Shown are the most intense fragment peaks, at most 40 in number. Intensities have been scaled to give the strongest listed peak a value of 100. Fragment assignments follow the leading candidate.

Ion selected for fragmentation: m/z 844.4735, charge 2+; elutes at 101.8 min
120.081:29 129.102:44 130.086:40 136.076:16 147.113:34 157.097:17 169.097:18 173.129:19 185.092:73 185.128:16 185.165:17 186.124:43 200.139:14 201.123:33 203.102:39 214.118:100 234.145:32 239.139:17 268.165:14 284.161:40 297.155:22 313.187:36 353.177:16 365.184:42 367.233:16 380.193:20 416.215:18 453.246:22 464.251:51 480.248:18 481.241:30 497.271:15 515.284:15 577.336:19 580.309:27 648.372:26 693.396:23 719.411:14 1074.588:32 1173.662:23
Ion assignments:
mz,ion
129.102,y1-H2O
130.086,y1-NH3
147.113,y1
157.097,internal-VG
173.129,internal-TV-CO
185.092,b2-H2O
185.128,internal-AL
186.124,internal-VN-CO
201.123,internal-TV
203.102,b2
214.118,internal-VN
234.145,y2
284.161,b3-H2O
313.187,internal-VNV
365.184,y3
416.215,b4
464.251,y4
497.271,b5-H2O
515.284,b5
577.336,y5
648.372,y6
719.411,y7
1074.588,y11
1173.662,y12
Sequences that fit:
1) TTVNVVGNALAAIVMSK - almost certain, 99%
Mods: none | Calculated mass: 1686.9338 Da | Cleavages seen: 11 of 16 | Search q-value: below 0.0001 | Protein match: Dicarboxylate symporter family protein (BG04_5079, A0A0B6ALI2) | Organism: Priestia megaterium | Observed mass: 1686.932 Da | Order not shown by the fragments: V3-N4, G7-L10

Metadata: The biological source of the sample is Priestia megaterium NBRC 15308 = ATCC 14581. Sample details: strain: NBRC 15308 (ATCC 14581). The protein sample was treated with trypsin for digestion. Mass spectrometer: Q Exactive.